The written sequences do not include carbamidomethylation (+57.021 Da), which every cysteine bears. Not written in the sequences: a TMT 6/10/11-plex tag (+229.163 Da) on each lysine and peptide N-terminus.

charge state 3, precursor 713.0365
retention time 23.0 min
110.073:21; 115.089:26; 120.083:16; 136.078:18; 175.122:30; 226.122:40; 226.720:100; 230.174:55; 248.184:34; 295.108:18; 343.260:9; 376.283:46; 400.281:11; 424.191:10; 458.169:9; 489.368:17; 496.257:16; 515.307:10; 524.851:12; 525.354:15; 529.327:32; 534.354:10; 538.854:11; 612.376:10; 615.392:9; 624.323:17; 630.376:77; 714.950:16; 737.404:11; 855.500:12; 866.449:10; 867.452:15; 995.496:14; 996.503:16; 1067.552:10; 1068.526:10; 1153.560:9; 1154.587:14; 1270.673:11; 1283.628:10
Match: VAETPQESAEEIQSYAR (prob. 0.99)
PTMs: only the fixed ones
Matched intensity: 40%
Residues whose order the peaks leave open: V1-A2, P5-Q6, S8-A9, S14-A16
What each peak is: b4 at 630.38, tag ion at 230.17, b3 at 529.33, y1 at 175.12, Y immonium at 136.08, y5 at 624.32, y4 at 496.26, y8 iso1 at 996.50, y8 at 995.50, b6 at 855.50, b2 at 400.28, y6 at 737.40, b4-H2O at 612.38, y7 at 866.45, y10 at 1153.56

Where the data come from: Species of origin: Arabidopsis thaliana. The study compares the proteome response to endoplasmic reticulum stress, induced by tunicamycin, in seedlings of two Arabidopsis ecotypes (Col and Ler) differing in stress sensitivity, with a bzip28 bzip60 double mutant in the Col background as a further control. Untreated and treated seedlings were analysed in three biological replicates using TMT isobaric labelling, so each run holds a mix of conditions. Experimental condition: material: whole seedlings. Peptides were produced with trypsin as the protease. MS instrument: Q Exactive | fragmentation: HCD.